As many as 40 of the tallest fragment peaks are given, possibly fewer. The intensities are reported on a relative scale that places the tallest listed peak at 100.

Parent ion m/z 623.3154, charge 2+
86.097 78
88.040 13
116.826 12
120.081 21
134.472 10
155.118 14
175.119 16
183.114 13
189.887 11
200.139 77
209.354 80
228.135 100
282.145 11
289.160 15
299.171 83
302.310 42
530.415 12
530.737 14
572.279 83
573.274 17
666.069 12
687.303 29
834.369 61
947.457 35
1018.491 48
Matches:
  NLALFDGPENR [tentative, 50%]
  NLAIFDGPENR [tentative, 50%]
Precursor neutral mass: 1244.616 Da
Identified fragments for the first candidate:
- 175.12: y1 +R
- 289.16: y2 +N
- 572.28: y5 +GPE
- 687.30: y6 +D
- 834.37: y7 +F
- 947.46: y8 +L
- 1018.49: y9 +A
- 228.14: b2 +NL
- 299.17: b3 +A
- 282.15: b3-NH3
- 200.14: a2
- 86.10: imm. L/I
- 88.04: imm. D
- 120.08: imm. F

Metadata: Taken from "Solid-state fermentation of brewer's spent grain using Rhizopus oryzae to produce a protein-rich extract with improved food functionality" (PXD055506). The study's record names Hordeum vulgare and Rhizopus arrhizus. Experimental condition: treatment: solid-state fermentation with Rhizopus oryzae; material: brewer's spent grain. Protease used: trypsin. Acquisition details: instrument Q Exactive HF, fragmentation HCD.